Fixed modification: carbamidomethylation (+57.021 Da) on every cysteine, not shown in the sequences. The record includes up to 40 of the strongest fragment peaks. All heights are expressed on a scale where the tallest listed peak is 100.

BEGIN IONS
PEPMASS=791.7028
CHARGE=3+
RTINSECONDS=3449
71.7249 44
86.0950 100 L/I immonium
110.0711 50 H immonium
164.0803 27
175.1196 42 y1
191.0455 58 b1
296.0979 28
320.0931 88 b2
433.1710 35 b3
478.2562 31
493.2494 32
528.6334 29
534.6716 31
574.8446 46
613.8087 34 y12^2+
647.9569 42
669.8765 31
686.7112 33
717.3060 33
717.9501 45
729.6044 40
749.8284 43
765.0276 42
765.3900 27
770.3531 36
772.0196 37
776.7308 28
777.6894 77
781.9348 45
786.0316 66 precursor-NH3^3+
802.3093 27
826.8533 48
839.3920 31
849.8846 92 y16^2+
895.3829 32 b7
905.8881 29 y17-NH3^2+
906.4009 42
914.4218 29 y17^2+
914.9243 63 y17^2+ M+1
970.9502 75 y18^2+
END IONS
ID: (carb)-M(ox)ELIEGYDHQSGVHCGAAALR
Match confidence: possible, 40%
Neutral mass: 2372.087 Da

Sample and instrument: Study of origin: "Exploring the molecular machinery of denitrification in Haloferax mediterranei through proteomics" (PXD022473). Species sampled: Haloferax mediterranei ATCC 33500. The sample: strain: R-4 (ATCC 33500); material: membrane fraction (detergent micelles); genotype: wild type; treatment: anaerobic with 50 mM nitrate (denitrifying); time: 6 days anaerobic incubation; medium: 20% salt water with 0.5% yeast extract; extract: Triton X-100 solubilised membrane proteins; method: reversed-phase peptide LC, positive ESI QTOF, Auto MS/MS. Digestion: trypsin. Method used for fragmentation: CID.